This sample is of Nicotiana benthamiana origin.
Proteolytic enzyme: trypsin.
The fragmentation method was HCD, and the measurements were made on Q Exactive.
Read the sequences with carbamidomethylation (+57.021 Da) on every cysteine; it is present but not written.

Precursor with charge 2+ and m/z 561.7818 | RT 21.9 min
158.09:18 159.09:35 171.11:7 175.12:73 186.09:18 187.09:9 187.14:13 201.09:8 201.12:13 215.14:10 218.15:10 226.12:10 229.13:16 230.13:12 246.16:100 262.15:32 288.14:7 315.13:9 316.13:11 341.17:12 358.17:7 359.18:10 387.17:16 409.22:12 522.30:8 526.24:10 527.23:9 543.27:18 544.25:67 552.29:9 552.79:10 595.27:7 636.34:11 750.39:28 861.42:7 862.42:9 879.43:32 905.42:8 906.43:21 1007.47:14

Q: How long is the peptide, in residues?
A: 10 residues long.

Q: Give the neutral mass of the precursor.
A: Using (m/z − 1.00728) × 2, the mass is 1121.549 Da.

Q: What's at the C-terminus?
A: Arginine (R)

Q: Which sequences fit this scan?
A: {"GSVENNLFSR": 0.99}

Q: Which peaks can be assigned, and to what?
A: y1+ at 175.12 | y2+ at 262.15 | y3+ at 409.22 | y4+ at 522.30 | y5+ at 636.34 | y6+ at 750.39 | y7+ at 879.43 | y1-NH3+ at 158.09 | b3-H2O+ at 226.12

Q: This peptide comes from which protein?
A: non-specific serine/threonine protein kinase (LOC104234007, A0A1U7XFS3, Nicotiana sylvestris), residues 161 to 170; number of other genes with the same peptide: 2.

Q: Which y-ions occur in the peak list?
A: y1, y2, y3, y4, y5, y6 and y7.